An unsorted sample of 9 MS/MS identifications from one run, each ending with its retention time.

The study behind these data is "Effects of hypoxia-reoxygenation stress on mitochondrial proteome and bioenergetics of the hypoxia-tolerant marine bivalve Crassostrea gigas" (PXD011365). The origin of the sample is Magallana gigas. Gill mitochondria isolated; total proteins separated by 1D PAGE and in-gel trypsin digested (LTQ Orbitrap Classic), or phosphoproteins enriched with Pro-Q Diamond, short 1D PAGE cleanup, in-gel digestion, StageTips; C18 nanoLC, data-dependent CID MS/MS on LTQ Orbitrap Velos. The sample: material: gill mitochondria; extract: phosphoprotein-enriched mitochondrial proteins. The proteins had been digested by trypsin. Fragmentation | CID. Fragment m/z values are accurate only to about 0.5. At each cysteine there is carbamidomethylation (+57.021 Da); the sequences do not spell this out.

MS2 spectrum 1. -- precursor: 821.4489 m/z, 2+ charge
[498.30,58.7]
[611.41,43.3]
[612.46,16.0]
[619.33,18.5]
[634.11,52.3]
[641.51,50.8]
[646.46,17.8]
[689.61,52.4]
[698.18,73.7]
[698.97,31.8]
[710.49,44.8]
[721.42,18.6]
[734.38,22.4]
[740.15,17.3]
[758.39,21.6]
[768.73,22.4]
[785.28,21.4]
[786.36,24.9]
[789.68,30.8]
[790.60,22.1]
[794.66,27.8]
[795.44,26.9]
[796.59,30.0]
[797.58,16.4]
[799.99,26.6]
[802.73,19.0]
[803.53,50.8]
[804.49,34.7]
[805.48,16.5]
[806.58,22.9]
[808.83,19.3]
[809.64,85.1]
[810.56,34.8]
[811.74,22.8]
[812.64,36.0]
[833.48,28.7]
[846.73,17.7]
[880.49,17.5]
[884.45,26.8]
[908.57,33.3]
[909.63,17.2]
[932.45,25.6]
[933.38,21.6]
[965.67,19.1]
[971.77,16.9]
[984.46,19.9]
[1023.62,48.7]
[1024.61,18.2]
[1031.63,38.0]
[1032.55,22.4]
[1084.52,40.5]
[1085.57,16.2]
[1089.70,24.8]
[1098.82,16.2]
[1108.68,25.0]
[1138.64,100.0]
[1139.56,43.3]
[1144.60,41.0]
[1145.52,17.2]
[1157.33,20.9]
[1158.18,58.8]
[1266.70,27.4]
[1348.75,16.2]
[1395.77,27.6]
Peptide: FVEKDDVVVIGFFK
Chance of being right: 99%
Peak identities:
[498.30,58.7] y4
[611.41,43.3] y5
[612.46,16.0] y5 M+1
[619.33,18.5] b5
[634.11,52.3] y11++
[641.51,50.8] ?
[646.46,17.8] ?
[689.61,52.4] ?
[698.18,73.7] ?
[698.97,31.8] ?
[710.49,44.8] y6
[721.42,18.6] ?
[734.38,22.4] b6
[740.15,17.3] ?
[758.39,21.6] ?
[768.73,22.4] ?
[785.28,21.4] ?
[786.36,24.9] ?
[789.68,30.8] ?
[790.60,22.1] ?
[794.66,27.8] ?
[795.44,26.9] ?
[796.59,30.0] ?
[797.58,16.4] ?
[799.99,26.6] ?
[802.73,19.0] ?
[803.53,50.8] ?
[804.49,34.7] ?
[805.48,16.5] ?
[806.58,22.9] ?
[808.83,19.3] ?
[809.64,85.1] y7
[810.56,34.8] y7 M+1
[811.74,22.8] ?
[812.64,36.0] parent-H2O++
[833.48,28.7] b7
[846.73,17.7] ?
[880.49,17.5] ?
[884.45,26.8] ?
[908.57,33.3] y8
[909.63,17.2] y8 M+1
[932.45,25.6] b8
[933.38,21.6] ?
[965.67,19.1] ?
[971.77,16.9] ?
[984.46,19.9] ?
[1023.62,48.7] y9
[1024.61,18.2] y9 M+1
[1031.63,38.0] b9
[1032.55,22.4] b9 M+1
[1084.52,40.5] ?
[1085.57,16.2] ?
[1089.70,24.8] ?
[1098.82,16.2] ?
[1108.68,25.0] ?
[1138.64,100.0] y10
[1139.56,43.3] y10 M+1
[1144.60,41.0] b10
[1145.52,17.2] b10 M+1
[1157.33,20.9] ?
[1158.18,58.8] ?
[1266.70,27.4] y11
[1348.75,16.2] b12
[1395.77,27.6] y12
Retention time: 115.9 min

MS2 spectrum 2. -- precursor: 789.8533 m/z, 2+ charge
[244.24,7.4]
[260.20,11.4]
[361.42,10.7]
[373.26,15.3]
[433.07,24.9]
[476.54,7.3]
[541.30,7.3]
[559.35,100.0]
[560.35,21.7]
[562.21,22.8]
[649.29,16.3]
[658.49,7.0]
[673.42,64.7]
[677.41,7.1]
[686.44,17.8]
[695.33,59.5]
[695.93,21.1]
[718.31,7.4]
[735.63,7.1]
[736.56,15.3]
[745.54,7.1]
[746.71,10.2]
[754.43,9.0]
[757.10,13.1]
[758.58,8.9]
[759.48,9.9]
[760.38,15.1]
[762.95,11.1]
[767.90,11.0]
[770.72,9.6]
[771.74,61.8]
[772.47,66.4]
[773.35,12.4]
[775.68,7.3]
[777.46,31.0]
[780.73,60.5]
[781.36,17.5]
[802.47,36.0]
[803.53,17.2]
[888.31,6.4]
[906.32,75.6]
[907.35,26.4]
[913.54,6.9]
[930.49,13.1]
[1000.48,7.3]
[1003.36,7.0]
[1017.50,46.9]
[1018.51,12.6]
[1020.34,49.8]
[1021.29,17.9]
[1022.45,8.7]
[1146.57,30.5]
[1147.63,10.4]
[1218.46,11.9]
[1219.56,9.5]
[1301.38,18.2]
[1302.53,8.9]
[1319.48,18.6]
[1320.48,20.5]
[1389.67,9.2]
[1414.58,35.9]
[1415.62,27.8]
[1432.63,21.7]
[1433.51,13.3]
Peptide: [+42.0106]-M[+15.9949]NEESQENPTTLK
Chance of being right: 99%
Peak identities:
[244.24,7.4] ?
[260.20,11.4] y2
[361.42,10.7] y3
[373.26,15.3] ?
[433.07,24.9] b3
[476.54,7.3] ?
[541.30,7.3] y5-H2O
[559.35,100.0] y5
[560.35,21.7] y5 M+1
[562.21,22.8] b4
[649.29,16.3] b5
[658.49,7.0] ?
[673.42,64.7] y6
[677.41,7.1] ?
[686.44,17.8] y12-H2O++
[695.33,59.5] y12++
[695.93,21.1] ?
[718.31,7.4] ?
[735.63,7.1] ?
[736.56,15.3] ?
[745.54,7.1] ?
[746.71,10.2] ?
[754.43,9.0] ?
[757.10,13.1] ?
[758.58,8.9] ?
[759.48,9.9] ?
[760.38,15.1] ?
[762.95,11.1] ?
[767.90,11.0] ?
[770.72,9.6] ?
[771.74,61.8] ?
[772.47,66.4] ?
[773.35,12.4] ?
[775.68,7.3] ?
[777.46,31.0] b6
[780.73,60.5] parent-H2O++
[781.36,17.5] ?
[802.47,36.0] y7
[803.53,17.2] y7 M+1
[888.31,6.4] b7-H2O
[906.32,75.6] b7
[907.35,26.4] b7 M+1
[913.54,6.9] y8-NH3
[930.49,13.1] y8
[1000.48,7.3] y9-NH3
[1003.36,7.0] b8-NH3
[1017.50,46.9] y9
[1018.51,12.6] y9 M+1
[1020.34,49.8] b8
[1021.29,17.9] b8 M+1
[1022.45,8.7] ?
[1146.57,30.5] y10
[1147.63,10.4] y10 M+1
[1218.46,11.9] b10
[1219.56,9.5] b10 M+1
[1301.38,18.2] ?
[1302.53,8.9] ?
[1319.48,18.6] b11
[1320.48,20.5] ?
[1389.67,9.2] y12
[1414.58,35.9] b12-H2O
[1415.62,27.8] b12-H2O M+1
[1432.63,21.7] b12
[1433.51,13.3] b12 M+1
Retention time: 48.7 min

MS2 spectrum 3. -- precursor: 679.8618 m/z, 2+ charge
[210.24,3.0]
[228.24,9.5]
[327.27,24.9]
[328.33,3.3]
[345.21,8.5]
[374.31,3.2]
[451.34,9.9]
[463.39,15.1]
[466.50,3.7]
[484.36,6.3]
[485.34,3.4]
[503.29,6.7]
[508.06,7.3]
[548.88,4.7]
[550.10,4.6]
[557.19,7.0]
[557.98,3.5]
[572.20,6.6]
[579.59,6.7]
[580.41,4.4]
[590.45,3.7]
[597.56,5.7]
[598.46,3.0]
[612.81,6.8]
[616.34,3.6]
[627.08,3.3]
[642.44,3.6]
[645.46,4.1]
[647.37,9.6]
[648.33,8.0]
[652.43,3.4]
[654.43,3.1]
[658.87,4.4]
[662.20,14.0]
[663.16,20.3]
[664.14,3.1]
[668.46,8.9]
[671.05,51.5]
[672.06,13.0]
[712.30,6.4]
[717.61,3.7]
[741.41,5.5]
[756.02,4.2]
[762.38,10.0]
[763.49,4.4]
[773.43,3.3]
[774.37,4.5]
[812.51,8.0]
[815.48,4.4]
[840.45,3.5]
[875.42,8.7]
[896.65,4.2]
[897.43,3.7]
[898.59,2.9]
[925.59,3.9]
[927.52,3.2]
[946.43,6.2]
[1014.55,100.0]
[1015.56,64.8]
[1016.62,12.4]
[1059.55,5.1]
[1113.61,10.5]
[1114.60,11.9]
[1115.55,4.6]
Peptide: TVVIAIDGSEQAR
Chance of being right: 90%
Peak identities:
[210.24,3.0] ?
[228.24,9.5] y2-H2O
[327.27,24.9] ?
[328.33,3.3] ?
[345.21,8.5] ?
[374.31,3.2] y3
[451.34,9.9] ?
[463.39,15.1] ?
[466.50,3.7] ?
[484.36,6.3] b5
[485.34,3.4] ?
[503.29,6.7] y4
[508.06,7.3] ?
[548.88,4.7] ?
[550.10,4.6] ?
[557.19,7.0] ?
[557.98,3.5] ?
[572.20,6.6] ?
[579.59,6.7] ?
[580.41,4.4] ?
[590.45,3.7] y5
[597.56,5.7] b6
[598.46,3.0] b6 M+1
[612.81,6.8] ?
[616.34,3.6] ?
[627.08,3.3] ?
[642.44,3.6] ?
[645.46,4.1] ?
[647.37,9.6] y6
[648.33,8.0] ?
[652.43,3.4] ?
[654.43,3.1] ?
[658.87,4.4] ?
[662.20,14.0] ?
[663.16,20.3] ?
[664.14,3.1] ?
[668.46,8.9] ?
[671.05,51.5] parent-H2O++
[672.06,13.0] ?
[712.30,6.4] ?
[717.61,3.7] ?
[741.41,5.5] ?
[756.02,4.2] ?
[762.38,10.0] y7
[763.49,4.4] y7 M+1
[773.43,3.3] ?
[774.37,4.5] ?
[812.51,8.0] ?
[815.48,4.4] ?
[840.45,3.5] ?
[875.42,8.7] y8
[896.65,4.2] ?
[897.43,3.7] ?
[898.59,2.9] ?
[925.59,3.9] ?
[927.52,3.2] ?
[946.43,6.2] y9
[1014.55,100.0] ?
[1015.56,64.8] ?
[1016.62,12.4] ?
[1059.55,5.1] y10
[1113.61,10.5] b11
[1114.60,11.9] ?
[1115.55,4.6] ?
Retention time: 67.1 min

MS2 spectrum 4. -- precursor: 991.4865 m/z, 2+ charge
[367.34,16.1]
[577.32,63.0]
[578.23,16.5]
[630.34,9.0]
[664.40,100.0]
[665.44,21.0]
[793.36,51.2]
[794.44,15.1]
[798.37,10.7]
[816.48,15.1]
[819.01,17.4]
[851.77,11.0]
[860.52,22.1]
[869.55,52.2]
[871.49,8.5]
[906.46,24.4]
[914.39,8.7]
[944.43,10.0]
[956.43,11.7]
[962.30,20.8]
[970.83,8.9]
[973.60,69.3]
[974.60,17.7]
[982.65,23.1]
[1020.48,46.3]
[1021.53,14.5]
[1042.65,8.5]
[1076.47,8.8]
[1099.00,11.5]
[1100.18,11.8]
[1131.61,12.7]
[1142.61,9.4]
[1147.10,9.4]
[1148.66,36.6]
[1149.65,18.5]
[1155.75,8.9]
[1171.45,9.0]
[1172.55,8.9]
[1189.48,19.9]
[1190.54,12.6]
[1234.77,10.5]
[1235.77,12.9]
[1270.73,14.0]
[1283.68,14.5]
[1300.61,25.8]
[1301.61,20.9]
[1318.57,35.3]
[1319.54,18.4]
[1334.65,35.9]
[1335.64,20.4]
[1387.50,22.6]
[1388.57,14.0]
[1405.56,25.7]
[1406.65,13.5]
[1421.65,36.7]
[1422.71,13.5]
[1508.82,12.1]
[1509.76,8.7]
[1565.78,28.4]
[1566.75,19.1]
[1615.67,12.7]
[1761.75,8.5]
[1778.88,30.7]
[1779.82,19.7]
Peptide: MLTAGSSWQNLESPLYGK
Chance of being right: 99%
Peak identities:
[367.34,16.1] ?
[577.32,63.0] y5
[578.23,16.5] y5 M+1
[630.34,9.0] b7-H2O
[664.40,100.0] y6
[665.44,21.0] y6 M+1
[793.36,51.2] y7
[794.44,15.1] y7 M+1
[798.37,10.7] ?
[816.48,15.1] b8-H2O
[819.01,17.4] y15++
[851.77,11.0] ?
[860.52,22.1] y16-H2O++
[869.55,52.2] y16++
[871.49,8.5] ?
[906.46,24.4] y8
[914.39,8.7] ?
[944.43,10.0] b9-H2O
[956.43,11.7] ?
[962.30,20.8] b9
[970.83,8.9] ?
[973.60,69.3] ?
[974.60,17.7] ?
[982.65,23.1] parent-H2O++
[1020.48,46.3] y9
[1021.53,14.5] y9 M+1
[1042.65,8.5] ?
[1076.47,8.8] b10
[1099.00,11.5] ?
[1100.18,11.8] ?
[1131.61,12.7] ?
[1142.61,9.4] ?
[1147.10,9.4] ?
[1148.66,36.6] y10
[1149.65,18.5] y10 M+1
[1155.75,8.9] ?
[1171.45,9.0] b11-H2O
[1172.55,8.9] ?
[1189.48,19.9] b11
[1190.54,12.6] b11 M+1
[1234.77,10.5] ?
[1235.77,12.9] ?
[1270.73,14.0] ?
[1283.68,14.5] ?
[1300.61,25.8] b12-H2O
[1301.61,20.9] b12-H2O M+1
[1318.57,35.3] b12
[1319.54,18.4] b12 M+1
[1334.65,35.9] y11
[1335.64,20.4] y11 M+1
[1387.50,22.6] b13-H2O
[1388.57,14.0] ?
[1405.56,25.7] b13
[1406.65,13.5] b13 M+1
[1421.65,36.7] y12
[1422.71,13.5] y12 M+1
[1508.82,12.1] y13
[1509.76,8.7] y13 M+1
[1565.78,28.4] y14
[1566.75,19.1] y14 M+1
[1615.67,12.7] b15
[1761.75,8.5] b16-NH3
[1778.88,30.7] b16
[1779.82,19.7] b16 M+1
Retention time: 113.2 min

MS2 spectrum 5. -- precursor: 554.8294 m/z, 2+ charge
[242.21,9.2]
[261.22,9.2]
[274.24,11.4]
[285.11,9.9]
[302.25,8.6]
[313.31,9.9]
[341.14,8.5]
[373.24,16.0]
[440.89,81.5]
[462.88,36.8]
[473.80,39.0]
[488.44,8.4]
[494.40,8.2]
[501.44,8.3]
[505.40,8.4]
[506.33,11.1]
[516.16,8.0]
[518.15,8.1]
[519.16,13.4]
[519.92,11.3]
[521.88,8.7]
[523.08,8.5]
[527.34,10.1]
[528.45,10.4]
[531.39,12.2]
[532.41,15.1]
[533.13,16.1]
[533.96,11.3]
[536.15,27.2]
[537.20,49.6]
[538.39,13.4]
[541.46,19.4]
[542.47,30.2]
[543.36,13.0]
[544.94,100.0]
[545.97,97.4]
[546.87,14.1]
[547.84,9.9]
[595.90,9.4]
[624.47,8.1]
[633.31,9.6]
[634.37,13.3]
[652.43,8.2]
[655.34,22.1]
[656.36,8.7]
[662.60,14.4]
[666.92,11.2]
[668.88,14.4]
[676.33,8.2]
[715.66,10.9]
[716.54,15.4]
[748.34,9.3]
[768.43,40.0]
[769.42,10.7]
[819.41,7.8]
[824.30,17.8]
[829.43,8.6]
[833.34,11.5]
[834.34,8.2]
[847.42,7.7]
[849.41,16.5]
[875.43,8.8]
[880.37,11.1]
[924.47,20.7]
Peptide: ALGVLNGHLSK
Chance of being right: 98%
Peak identities:
[242.21,9.2] b3
[261.22,9.2] ?
[274.24,11.4] ?
[285.11,9.9] ?
[302.25,8.6] ?
[313.31,9.9] a4
[341.14,8.5] b4
[373.24,16.0] ?
[440.89,81.5] ?
[462.88,36.8] y9++
[473.80,39.0] ?
[488.44,8.4] ?
[494.40,8.2] ?
[501.44,8.3] ?
[505.40,8.4] ?
[506.33,11.1] ?
[516.16,8.0] ?
[518.15,8.1] ?
[519.16,13.4] ?
[519.92,11.3] ?
[521.88,8.7] ?
[523.08,8.5] ?
[527.34,10.1] ?
[528.45,10.4] ?
[531.39,12.2] ?
[532.41,15.1] ?
[533.13,16.1] ?
[533.96,11.3] ?
[536.15,27.2] ?
[537.20,49.6] ?
[538.39,13.4] ?
[541.46,19.4] y5
[542.47,30.2] ?
[543.36,13.0] ?
[544.94,100.0] ?
[545.97,97.4] ?
[546.87,14.1] ?
[547.84,9.9] ?
[595.90,9.4] ?
[624.47,8.1] ?
[633.31,9.6] ?
[634.37,13.3] ?
[652.43,8.2] ?
[655.34,22.1] y6
[656.36,8.7] y6 M+1
[662.60,14.4] ?
[666.92,11.2] ?
[668.88,14.4] ?
[676.33,8.2] ?
[715.66,10.9] ?
[716.54,15.4] ?
[748.34,9.3] ?
[768.43,40.0] y7
[769.42,10.7] y7 M+1
[819.41,7.8] ?
[824.30,17.8] ?
[829.43,8.6] ?
[833.34,11.5] ?
[834.34,8.2] ?
[847.42,7.7] a9
[849.41,16.5] ?
[875.43,8.8] b9
[880.37,11.1] ?
[924.47,20.7] y9
Retention time: 48.1 min

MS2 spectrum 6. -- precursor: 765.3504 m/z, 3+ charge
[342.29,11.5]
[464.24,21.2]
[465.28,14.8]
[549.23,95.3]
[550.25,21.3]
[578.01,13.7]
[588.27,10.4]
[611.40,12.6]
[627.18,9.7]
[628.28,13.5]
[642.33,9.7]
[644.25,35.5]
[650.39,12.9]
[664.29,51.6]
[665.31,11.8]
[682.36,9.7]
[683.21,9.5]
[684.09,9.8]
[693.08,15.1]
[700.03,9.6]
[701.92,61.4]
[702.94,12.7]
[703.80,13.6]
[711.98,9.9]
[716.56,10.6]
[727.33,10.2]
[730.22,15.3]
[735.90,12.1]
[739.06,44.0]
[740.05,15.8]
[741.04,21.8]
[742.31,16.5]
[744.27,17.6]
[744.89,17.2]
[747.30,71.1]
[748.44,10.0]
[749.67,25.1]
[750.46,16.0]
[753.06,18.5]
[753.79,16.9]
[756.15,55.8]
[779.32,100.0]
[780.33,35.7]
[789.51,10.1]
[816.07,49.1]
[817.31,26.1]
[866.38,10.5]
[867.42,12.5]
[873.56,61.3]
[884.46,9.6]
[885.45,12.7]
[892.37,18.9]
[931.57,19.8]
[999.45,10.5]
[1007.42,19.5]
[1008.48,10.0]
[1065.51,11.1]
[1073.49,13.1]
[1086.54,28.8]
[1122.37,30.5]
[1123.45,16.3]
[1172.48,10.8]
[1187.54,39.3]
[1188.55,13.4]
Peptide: VKDAIDNETSVDDIDDPYNR
Chance of being right: 99%
Peak identities:
[342.29,11.5] ?
[464.24,21.2] ?
[465.28,14.8] ?
[549.23,95.3] y4
[550.25,21.3] y4 M+1
[578.01,13.7] ?
[588.27,10.4] ?
[611.40,12.6] y10++
[627.18,9.7] ?
[628.28,13.5] ?
[642.33,9.7] b6
[644.25,35.5] b12++
[650.39,12.9] ?
[664.29,51.6] y5
[665.31,11.8] y5 M+1
[682.36,9.7] ?
[683.21,9.5] ?
[684.09,9.8] ?
[693.08,15.1] ?
[700.03,9.6] ?
[701.92,61.4] b13++
[702.94,12.7] ?
[703.80,13.6] ?
[711.98,9.9] ?
[716.56,10.6] ?
[727.33,10.2] ?
[730.22,15.3] ?
[735.90,12.1] ?
[739.06,44.0] ?
[740.05,15.8] ?
[741.04,21.8] ?
[742.31,16.5] ?
[744.27,17.6] ?
[744.89,17.2] ?
[747.30,71.1] ?
[748.44,10.0] ?
[749.67,25.1] ?
[750.46,16.0] ?
[753.06,18.5] ?
[753.79,16.9] ?
[756.15,55.8] ?
[779.32,100.0] y6
[780.33,35.7] y6 M+1
[789.51,10.1] ?
[816.07,49.1] b15++
[817.31,26.1] ?
[866.38,10.5] ?
[867.42,12.5] b8-H2O
[873.56,61.3] b16++
[884.46,9.6] y15++
[885.45,12.7] b8
[892.37,18.9] y7
[931.57,19.8] ?
[999.45,10.5] ?
[1007.42,19.5] y8
[1008.48,10.0] y8 M+1
[1065.51,11.1] ?
[1073.49,13.1] b10
[1086.54,28.8] ?
[1122.37,30.5] y9
[1123.45,16.3] y9 M+1
[1172.48,10.8] b11
[1187.54,39.3] ?
[1188.55,13.4] ?
Retention time: 77.0 min

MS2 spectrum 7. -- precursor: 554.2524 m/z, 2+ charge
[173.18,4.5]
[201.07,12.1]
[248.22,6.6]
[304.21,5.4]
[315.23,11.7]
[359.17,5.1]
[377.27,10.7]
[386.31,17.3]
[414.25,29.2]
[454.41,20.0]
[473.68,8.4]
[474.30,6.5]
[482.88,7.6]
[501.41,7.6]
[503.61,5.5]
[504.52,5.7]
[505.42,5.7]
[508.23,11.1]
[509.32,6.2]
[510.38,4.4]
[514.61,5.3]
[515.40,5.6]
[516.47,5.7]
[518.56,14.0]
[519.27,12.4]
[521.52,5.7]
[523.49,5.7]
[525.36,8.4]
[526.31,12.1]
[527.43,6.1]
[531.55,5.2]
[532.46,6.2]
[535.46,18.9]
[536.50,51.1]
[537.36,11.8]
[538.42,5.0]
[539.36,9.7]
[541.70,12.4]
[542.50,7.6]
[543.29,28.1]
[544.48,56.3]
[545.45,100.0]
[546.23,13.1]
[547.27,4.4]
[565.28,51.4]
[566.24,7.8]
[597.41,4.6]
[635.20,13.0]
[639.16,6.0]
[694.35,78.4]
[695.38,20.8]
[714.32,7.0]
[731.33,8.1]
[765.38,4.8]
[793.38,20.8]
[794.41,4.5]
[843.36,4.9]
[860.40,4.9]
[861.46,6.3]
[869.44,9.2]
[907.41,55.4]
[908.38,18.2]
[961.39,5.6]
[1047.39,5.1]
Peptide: AENVEGMETK
Chance of being right: 99%
Peak identities:
[173.18,4.5] a2
[201.07,12.1] b2
[248.22,6.6] y2
[304.21,5.4] ?
[315.23,11.7] b3
[359.17,5.1] y3-H2O
[377.27,10.7] y3
[386.31,17.3] a4
[414.25,29.2] b4
[454.41,20.0] y8++
[473.68,8.4] ?
[474.30,6.5] ?
[482.88,7.6] ?
[501.41,7.6] ?
[503.61,5.5] ?
[504.52,5.7] ?
[505.42,5.7] ?
[508.23,11.1] y4
[509.32,6.2] ?
[510.38,4.4] ?
[514.61,5.3] ?
[515.40,5.6] ?
[516.47,5.7] ?
[518.56,14.0] ?
[519.27,12.4] ?
[521.52,5.7] ?
[523.49,5.7] ?
[525.36,8.4] ?
[526.31,12.1] b5-NH3
[527.43,6.1] ?
[531.55,5.2] ?
[532.46,6.2] ?
[535.46,18.9] ?
[536.50,51.1] ?
[537.36,11.8] ?
[538.42,5.0] ?
[539.36,9.7] ?
[541.70,12.4] ?
[542.50,7.6] ?
[543.29,28.1] b5
[544.48,56.3] ?
[545.45,100.0] parent-H2O++
[546.23,13.1] ?
[547.27,4.4] ?
[565.28,51.4] y5
[566.24,7.8] y5 M+1
[597.41,4.6] ?
[635.20,13.0] ?
[639.16,6.0] ?
[694.35,78.4] y6
[695.38,20.8] y6 M+1
[714.32,7.0] b7-NH3
[731.33,8.1] b7
[765.38,4.8] ?
[793.38,20.8] y7
[794.41,4.5] y7 M+1
[843.36,4.9] b8-NH3
[860.40,4.9] b8
[861.46,6.3] ?
[869.44,9.2] ?
[907.41,55.4] y8
[908.38,18.2] y8 M+1
[961.39,5.6] b9
[1047.39,5.1] ?
Retention time: 27.0 min

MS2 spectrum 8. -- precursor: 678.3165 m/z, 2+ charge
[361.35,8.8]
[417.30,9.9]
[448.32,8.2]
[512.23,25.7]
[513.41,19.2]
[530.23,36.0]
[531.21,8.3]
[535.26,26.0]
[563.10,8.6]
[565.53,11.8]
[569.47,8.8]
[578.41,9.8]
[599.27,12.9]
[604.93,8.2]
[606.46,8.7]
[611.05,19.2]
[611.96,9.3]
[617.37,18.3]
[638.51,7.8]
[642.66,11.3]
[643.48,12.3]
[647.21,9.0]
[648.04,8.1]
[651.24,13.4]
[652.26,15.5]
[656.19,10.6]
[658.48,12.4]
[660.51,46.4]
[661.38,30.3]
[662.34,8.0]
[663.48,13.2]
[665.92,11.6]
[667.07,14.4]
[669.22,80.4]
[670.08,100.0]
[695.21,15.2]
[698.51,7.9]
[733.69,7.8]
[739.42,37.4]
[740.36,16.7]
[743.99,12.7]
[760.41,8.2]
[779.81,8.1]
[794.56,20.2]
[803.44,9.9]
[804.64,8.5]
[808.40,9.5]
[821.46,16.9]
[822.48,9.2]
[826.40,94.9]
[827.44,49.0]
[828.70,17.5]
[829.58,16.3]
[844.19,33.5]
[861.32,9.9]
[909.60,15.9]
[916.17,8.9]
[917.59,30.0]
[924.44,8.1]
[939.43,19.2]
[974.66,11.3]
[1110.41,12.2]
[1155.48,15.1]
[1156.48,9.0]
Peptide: AEDTLSGFSSDVK
Chance of being right: 99%
Peak identities:
[361.35,8.8] y3
[417.30,9.9] b4
[448.32,8.2] y4
[512.23,25.7] b5-H2O
[513.41,19.2] ?
[530.23,36.0] b5
[531.21,8.3] b5 M+1
[535.26,26.0] y5
[563.10,8.6] ?
[565.53,11.8] ?
[569.47,8.8] ?
[578.41,9.8] y11++
[599.27,12.9] b6-H2O
[604.93,8.2] ?
[606.46,8.7] ?
[611.05,19.2] ?
[611.96,9.3] ?
[617.37,18.3] b6
[638.51,7.8] ?
[642.66,11.3] ?
[643.48,12.3] ?
[647.21,9.0] ?
[648.04,8.1] ?
[651.24,13.4] ?
[652.26,15.5] ?
[656.19,10.6] b7-H2O
[658.48,12.4] ?
[660.51,46.4] ?
[661.38,30.3] ?
[662.34,8.0] ?
[663.48,13.2] ?
[665.92,11.6] ?
[667.07,14.4] ?
[669.22,80.4] parent-H2O++
[670.08,100.0] ?
[695.21,15.2] ?
[698.51,7.9] ?
[733.69,7.8] ?
[739.42,37.4] y7
[740.36,16.7] y7 M+1
[743.99,12.7] ?
[760.41,8.2] ?
[779.81,8.1] ?
[794.56,20.2] ?
[803.44,9.9] b8-H2O
[804.64,8.5] ?
[808.40,9.5] y8-H2O
[821.46,16.9] b8
[822.48,9.2] b8 M+1
[826.40,94.9] y8
[827.44,49.0] y8 M+1
[828.70,17.5] ?
[829.58,16.3] ?
[844.19,33.5] ?
[861.32,9.9] ?
[909.60,15.9] ?
[916.17,8.9] ?
[917.59,30.0] ?
[924.44,8.1] ?
[939.43,19.2] y9
[974.66,11.3] ?
[1110.41,12.2] b11
[1155.48,15.1] y11
[1156.48,9.0] y11 M+1
Retention time: 72.1 min

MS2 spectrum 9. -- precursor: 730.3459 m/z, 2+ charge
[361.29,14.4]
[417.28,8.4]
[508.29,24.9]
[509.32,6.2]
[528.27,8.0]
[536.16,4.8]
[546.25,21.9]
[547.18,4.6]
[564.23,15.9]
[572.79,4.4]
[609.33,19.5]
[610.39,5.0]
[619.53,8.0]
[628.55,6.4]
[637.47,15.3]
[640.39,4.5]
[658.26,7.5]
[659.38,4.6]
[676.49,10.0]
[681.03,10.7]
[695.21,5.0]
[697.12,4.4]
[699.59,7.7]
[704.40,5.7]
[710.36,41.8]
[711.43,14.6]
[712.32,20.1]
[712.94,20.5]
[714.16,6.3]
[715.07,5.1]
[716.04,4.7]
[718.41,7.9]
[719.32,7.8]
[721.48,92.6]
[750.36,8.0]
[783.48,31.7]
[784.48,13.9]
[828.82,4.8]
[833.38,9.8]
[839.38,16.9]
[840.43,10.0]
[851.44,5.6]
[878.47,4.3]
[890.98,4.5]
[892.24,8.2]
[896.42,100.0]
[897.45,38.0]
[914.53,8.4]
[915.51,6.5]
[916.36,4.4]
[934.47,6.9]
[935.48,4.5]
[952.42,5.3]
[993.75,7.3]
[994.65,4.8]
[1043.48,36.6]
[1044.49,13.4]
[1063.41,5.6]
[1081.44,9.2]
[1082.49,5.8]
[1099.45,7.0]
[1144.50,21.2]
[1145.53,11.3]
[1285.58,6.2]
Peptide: VSETFGETTFWR
Chance of being right: 99%
Peak identities:
[361.29,14.4] y2
[417.28,8.4] b4
[508.29,24.9] y3
[509.32,6.2] y3 M+1
[528.27,8.0] ?
[536.16,4.8] ?
[546.25,21.9] b5-H2O
[547.18,4.6] b5-H2O M+1
[564.23,15.9] b5
[572.79,4.4] y9++
[609.33,19.5] y4
[610.39,5.0] y4 M+1
[619.53,8.0] ?
[628.55,6.4] ?
[637.47,15.3] y10++
[640.39,4.5] ?
[658.26,7.5] ?
[659.38,4.6] ?
[676.49,10.0] ?
[681.03,10.7] y11++
[695.21,5.0] ?
[697.12,4.4] ?
[699.59,7.7] ?
[704.40,5.7] ?
[710.36,41.8] y5
[711.43,14.6] y5 M+1
[712.32,20.1] ?
[712.94,20.5] ?
[714.16,6.3] ?
[715.07,5.1] ?
[716.04,4.7] ?
[718.41,7.9] ?
[719.32,7.8] ?
[721.48,92.6] parent-H2O++
[750.36,8.0] b7
[783.48,31.7] ?
[784.48,13.9] ?
[828.82,4.8] ?
[833.38,9.8] b8-H2O
[839.38,16.9] y6
[840.43,10.0] y6 M+1
[851.44,5.6] b8
[878.47,4.3] y7-H2O
[890.98,4.5] ?
[892.24,8.2] ?
[896.42,100.0] y7
[897.45,38.0] y7 M+1
[914.53,8.4] ?
[915.51,6.5] ?
[916.36,4.4] ?
[934.47,6.9] b9-H2O
[935.48,4.5] b9-H2O M+1
[952.42,5.3] b9
[993.75,7.3] ?
[994.65,4.8] ?
[1043.48,36.6] y8
[1044.49,13.4] y8 M+1
[1063.41,5.6] ?
[1081.44,9.2] b10-H2O
[1082.49,5.8] ?
[1099.45,7.0] b10
[1144.50,21.2] y9
[1145.53,11.3] y9 M+1
[1285.58,6.2] b11
Retention time: 102.6 min